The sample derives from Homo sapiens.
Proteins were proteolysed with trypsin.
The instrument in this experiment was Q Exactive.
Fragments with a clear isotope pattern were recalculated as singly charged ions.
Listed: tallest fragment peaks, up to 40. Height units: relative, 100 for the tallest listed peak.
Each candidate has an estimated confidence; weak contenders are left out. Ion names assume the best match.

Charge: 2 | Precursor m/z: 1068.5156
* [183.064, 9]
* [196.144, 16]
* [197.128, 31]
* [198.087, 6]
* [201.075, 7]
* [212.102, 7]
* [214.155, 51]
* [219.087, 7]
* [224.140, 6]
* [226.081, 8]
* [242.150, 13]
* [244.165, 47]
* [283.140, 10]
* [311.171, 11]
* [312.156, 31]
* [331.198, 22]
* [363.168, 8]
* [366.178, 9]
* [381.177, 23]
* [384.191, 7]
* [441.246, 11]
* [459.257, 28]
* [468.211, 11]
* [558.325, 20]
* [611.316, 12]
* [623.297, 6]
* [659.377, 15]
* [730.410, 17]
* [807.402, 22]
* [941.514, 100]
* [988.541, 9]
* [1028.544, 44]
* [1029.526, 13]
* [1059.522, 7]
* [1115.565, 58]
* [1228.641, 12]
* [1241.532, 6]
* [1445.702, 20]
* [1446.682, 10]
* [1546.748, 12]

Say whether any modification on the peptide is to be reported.
Yes, it has carbamidomethylation on C9.

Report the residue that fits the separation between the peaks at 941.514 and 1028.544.
Measured gap 87.030 versus residue mass 87.032: a match to serine (S).

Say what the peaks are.
- y2 +PK, 244.17
- y3 +S, 331.20
- y4 +Q, 459.26
- y5 +V, 558.33
- y6 +T, 659.38
- y7 +A, 730.41
- y9 +PN, 941.51
- y10 +S, 1028.54
- y11 +S, 1115.57
- y12 +L, 1228.64
- y14 +GC(+57.02), 1445.70
- y15 +T, 1546.75
- b2 +QI, 242.15
- y4-18, 441.25
- b2-18, 224.14
- b3-18, 311.17
- b3-17, 312.16
- a2, 214.16
- precursor-18^2, 1059.52
- PN internal, 212.10
- PNA internal, 283.14
- PNAT internal, 384.19
- PNATVQ internal, 611.32

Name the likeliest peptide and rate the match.
QISSSSTGC(+57.02)LSSPNATVQSPK
Confidence in the match: almost certain

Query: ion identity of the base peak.
The identity of the m/z 941.514 peak is y9: the last 9 residues (PNATVQSPK), charge 1+.

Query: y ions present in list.
y2, y3, y4, y5, y6, y7, y9, y10, y11, y12, y14 and y15.

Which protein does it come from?
Influenza virus NS1A-binding protein (IVNS1ABP, Q9Y6Y0), residues 266 to 286.